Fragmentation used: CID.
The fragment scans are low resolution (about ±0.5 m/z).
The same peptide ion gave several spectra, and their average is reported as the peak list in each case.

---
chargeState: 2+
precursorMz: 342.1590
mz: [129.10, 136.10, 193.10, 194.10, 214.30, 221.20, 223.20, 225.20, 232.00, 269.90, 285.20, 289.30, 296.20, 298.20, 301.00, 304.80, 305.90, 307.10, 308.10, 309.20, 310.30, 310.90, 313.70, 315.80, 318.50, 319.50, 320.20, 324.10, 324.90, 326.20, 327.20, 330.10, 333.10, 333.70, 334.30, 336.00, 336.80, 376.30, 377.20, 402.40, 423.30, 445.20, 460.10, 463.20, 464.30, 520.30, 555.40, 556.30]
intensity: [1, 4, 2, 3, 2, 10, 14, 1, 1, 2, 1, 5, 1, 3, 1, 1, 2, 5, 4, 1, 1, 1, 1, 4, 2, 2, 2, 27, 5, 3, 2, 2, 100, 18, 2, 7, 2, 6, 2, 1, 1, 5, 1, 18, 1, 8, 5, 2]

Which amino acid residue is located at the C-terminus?
Arginine (R).

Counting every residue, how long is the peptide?
7 amino acid residues.

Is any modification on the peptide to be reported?
No modifications to list.

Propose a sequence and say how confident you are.
YGSSGGR, almost certain, 98%

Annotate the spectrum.
* 221.20 = b2
* 223.20 = y5-18^2
* 289.30 = y3
* 333.10 = parent-18^2
* 376.30 = y4
* 445.20 = y5-18
* 463.20 = y5
* 464.30 = y5+i
* 520.30 = y6

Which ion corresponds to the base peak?
For m/z 333.10, the assignment is parent-18^2: the whole peptide after loss of water.